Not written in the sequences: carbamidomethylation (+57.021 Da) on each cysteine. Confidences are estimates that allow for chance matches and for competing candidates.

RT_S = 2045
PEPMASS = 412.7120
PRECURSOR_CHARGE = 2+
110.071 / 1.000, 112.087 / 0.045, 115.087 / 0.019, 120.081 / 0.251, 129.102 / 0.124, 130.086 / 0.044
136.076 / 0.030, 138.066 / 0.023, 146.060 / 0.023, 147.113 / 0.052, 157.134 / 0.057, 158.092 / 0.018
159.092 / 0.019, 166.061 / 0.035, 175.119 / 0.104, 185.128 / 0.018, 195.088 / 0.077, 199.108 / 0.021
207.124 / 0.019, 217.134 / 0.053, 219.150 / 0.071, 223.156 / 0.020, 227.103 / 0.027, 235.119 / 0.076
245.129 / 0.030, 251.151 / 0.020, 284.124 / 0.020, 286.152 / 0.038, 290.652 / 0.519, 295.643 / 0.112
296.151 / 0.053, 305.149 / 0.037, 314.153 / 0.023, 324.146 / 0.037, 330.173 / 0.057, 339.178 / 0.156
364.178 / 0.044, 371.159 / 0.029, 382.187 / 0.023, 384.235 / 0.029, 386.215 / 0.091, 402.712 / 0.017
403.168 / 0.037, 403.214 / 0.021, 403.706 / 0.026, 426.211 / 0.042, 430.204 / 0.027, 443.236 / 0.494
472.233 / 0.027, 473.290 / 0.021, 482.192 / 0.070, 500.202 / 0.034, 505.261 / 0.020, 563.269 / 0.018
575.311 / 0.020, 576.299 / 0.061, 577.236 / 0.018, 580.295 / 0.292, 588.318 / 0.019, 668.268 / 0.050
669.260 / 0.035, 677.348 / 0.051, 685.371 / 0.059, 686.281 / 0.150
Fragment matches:
175.119 → y1 +R
386.215 → y3 +PN
443.236 → y4 +G
580.295 → y5 +H
290.652 → y5 2+
677.348 → y6 +P
339.178 → y6 2+
245.129 → b2 +FP
382.187 → b3 +H
158.092 → y1-NH3
426.211 → y4-NH3
563.269 → y5-NH3
364.178 → b3-H2O
217.134 → a2
403.706 → prec-H2O 2+
195.088 → int(HG)
207.124 → int(PH-CO)
235.119 → int(PH)
110.071 → immonium H
112.087 → immonium R-NH3
120.081 → immonium F
Peptide candidates:
1. FPHGPNR, confident
Mods: none
Calculated monoisotopic mass: 823.4089 Da
Bonds covered: 5 of 6
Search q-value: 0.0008
Observed mass: 823.409 Da
Order not shown by the fragments: P5-N6

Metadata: Peptides were produced with trypsin as the protease. Precursors were fragmented using HCD; instrument: Orbitrap Exploris 480.